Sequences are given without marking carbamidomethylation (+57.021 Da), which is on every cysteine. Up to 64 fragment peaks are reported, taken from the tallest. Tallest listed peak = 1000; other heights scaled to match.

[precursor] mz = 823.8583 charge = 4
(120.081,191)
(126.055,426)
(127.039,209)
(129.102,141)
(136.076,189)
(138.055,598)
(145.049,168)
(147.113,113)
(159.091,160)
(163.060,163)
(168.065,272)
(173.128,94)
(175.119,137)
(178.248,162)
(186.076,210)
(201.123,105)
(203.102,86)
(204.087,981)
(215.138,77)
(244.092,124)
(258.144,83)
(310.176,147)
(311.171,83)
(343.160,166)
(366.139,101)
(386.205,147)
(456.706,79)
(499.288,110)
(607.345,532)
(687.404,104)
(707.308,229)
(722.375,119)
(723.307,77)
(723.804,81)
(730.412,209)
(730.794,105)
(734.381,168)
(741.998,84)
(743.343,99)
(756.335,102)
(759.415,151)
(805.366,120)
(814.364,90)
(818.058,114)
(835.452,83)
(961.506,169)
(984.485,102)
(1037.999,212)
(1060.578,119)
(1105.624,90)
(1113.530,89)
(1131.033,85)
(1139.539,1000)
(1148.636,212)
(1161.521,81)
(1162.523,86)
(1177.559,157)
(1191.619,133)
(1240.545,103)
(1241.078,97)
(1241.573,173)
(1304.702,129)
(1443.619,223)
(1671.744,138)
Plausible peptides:
1. YFWYHN[Glycan:HexNAc2Hex5]DTLLDPSLYK via the M+1 peak [90%]
PTMs: an N-glycan of composition HexNAc2Hex5 on N6
Calculated monoisotopic mass: 3290.4065 Da
Bond coverage: 5 of 15
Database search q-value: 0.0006
Protein match: Cartilage intermediate layer protein 1 (CILP, O75339)
Location: 341-356
Organism: Homo sapiens
Neutral mass: 3291.404 Da (M+1 peak)
Order not fixed by the main ion series: Y1-L9, P12-L14
Annotated peaks:
Y1 2+	1139.539
HexNAc	204.087
HexNAc fragment	138.055
y5	607.345
HexNAc-2H2O	168.065
Y0 2+	1037.999
HexNAc-H2O	186.076
imm. F	120.081
imm. Y	136.076
Y2 2+ isotope	1241.573
imm. W	159.091
y2	310.176
y1-H2O	129.102
y6	722.375
y1	147.113
internal SL	201.123
b9	1240.545
HexHexNAc	366.139
Y2 2+	1241.078
internal SL-CO	173.128
y7	835.452
internal TL	215.138

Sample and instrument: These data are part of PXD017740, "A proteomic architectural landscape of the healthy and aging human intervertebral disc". organism=Homo sapiens. Sample conditions: material: intervertebral disc; extract: 4M guanidine hydrochloride extract, tryptic peptides; fraction: high pH reversed-phase fraction 2. Proteolytic enzyme: trypsin. Spectra were acquired by HCD fragmentation; the instrument was Orbitrap Fusion Lumos.